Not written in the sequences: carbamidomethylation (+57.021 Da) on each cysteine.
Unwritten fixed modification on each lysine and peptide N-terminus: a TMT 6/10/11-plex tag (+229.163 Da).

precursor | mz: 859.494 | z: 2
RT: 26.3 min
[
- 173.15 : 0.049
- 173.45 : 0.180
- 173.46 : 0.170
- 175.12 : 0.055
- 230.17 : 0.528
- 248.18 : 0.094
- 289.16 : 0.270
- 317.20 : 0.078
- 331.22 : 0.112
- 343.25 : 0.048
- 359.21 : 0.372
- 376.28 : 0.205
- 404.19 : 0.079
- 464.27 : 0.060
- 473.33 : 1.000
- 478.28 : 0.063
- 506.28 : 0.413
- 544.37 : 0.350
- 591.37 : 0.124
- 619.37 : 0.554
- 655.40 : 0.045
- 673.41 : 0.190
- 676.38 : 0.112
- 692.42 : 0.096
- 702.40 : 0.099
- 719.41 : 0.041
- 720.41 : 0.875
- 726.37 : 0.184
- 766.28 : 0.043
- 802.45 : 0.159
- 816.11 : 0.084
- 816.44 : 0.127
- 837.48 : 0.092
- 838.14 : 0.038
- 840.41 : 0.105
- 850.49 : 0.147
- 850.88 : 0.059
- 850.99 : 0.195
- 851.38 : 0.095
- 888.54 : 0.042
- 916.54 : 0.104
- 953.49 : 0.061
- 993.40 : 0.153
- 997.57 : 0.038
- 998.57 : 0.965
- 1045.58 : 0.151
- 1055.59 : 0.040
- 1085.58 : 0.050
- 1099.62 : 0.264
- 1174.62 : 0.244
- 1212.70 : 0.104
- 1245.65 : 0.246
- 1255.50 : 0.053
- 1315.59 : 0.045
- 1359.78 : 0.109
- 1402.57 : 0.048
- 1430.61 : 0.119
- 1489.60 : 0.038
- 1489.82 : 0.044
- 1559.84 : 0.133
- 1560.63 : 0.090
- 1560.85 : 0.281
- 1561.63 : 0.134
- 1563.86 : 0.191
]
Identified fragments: [(376.28, "y1"), (473.33, "y2"), (544.37, "y3"), (673.41, "y4"), (802.45, "y5"), (998.57, "y7"), (1099.62, "y8"), (1212.70, "y9"), (1359.78, "y10"), (359.21, "b1"), (506.28, "b2"), (619.37, "b3"), (720.41, "b4"), (916.54, "b6"), (1045.58, "b7"), (1174.62, "b8"), (1245.65, "b9"), (655.40, "y4-H2O"), (702.40, "b4-H2O"), (331.22, "a1"), (478.28, "a2"), (591.37, "a3"), (692.42, "a4"), (888.54, "a6"), (850.49, "parent-H2O^2+"), (230.17, "whole tag"), (850.99, "parent-H2O^2+ iso1")]
Candidates:
1) EFLTPVEEAPK, probability 0.99
Matched intensity: 68% | Backbone bonds with an ion: 9 of 10 | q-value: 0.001

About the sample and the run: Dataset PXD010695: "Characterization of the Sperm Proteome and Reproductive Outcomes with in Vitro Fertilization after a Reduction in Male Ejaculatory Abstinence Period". Organism: Homo sapiens. Experimental condition: material: sperm from semen; clinical group: normal. The sample was digested using trypsin. Setup: Orbitrap Fusion, HCD.